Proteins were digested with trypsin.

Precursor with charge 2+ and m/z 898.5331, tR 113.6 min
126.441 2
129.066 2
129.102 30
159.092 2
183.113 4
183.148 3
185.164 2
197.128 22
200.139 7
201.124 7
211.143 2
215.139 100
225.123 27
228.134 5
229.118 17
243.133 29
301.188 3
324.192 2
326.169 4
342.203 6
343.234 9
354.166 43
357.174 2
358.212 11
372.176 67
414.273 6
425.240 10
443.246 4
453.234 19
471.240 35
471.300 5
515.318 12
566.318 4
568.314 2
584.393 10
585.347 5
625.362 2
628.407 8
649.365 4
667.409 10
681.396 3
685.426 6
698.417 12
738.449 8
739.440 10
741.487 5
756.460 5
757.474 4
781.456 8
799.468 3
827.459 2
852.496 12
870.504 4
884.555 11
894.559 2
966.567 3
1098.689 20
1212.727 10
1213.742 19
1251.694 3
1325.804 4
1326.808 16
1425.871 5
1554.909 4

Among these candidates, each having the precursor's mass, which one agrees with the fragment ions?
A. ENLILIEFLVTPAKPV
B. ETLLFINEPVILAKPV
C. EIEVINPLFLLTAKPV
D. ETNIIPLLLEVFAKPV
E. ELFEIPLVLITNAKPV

Candidate C: EIEVINPLFLLTAKPV. A count of matched b and y ions gives 6 for A, 3 for B, 11 for C, 4 for D and 4 for E.

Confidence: near certain, 99%
Peak labels:
183.148 internal PL-CO
197.128 y2-H2O
200.139 internal AK
201.124 internal EV-CO
211.143 internal PL
215.139 y2
225.123 b2-H2O
228.134 internal IN
229.118 internal EV
243.133 b2
301.188 internal TAK
324.192 internal IEV-H2O
342.203 internal IEV
343.234 y3
354.166 b3-H2O
358.212 internal PLF
372.176 b3
414.273 y4
443.246 a4
453.234 b4-H2O
471.240 b4
515.318 y5
566.318 b5-H2O
628.407 y6
685.426 internal PLFLLT
741.487 y7
1098.689 y10
1212.727 y11